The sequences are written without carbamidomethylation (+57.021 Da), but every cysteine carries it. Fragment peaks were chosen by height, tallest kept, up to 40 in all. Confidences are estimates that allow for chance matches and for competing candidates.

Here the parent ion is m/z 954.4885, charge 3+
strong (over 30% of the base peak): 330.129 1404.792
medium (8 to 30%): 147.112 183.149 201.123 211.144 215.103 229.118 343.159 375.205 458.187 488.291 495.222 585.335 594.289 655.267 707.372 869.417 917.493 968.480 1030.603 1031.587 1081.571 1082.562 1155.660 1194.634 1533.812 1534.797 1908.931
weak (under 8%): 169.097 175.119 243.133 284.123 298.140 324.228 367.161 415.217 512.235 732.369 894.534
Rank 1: VDDLNDLLEDSVEPIILVHEDIPMK
Estimated probability: 99%
Modifications: none; Error: +0.7 ppm; Matched intensity: 68%; Bond coverage: 12 of 24; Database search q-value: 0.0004; Protein match: Sacsin (Sacs, A0A8C2N2I9); Protein positions: 1411-1435; Taxon: Cricetulus griseus; Precursor neutral mass: 2860.444 Da
Fragment annotation: 147.112 y1, 183.149 internal PI-CO, 201.123 internal DL-CO, 211.144 internal PI, 215.103 b2, 229.118 internal DL, 243.133 internal LE, 324.228 internal PII, 330.129 b3, 343.159 internal DLN, 375.205 y3, 458.187 internal DDLN, 488.291 y4, 495.222 internal HEDI, 655.267 b6-NH3, 732.369 y6, 869.417 y7, 968.480 y8, 1081.571 y9, 1194.634 y10, 1404.792 y12, 1533.812 y13

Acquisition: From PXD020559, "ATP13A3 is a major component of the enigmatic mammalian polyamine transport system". The biological material was derived from Cricetulus griseus. Proteolysis: trypsin. The instrument used was Q Exactive HF. The peak lists were processed by MaxQuant, which moves fragments of known charge to their 1+ m/z.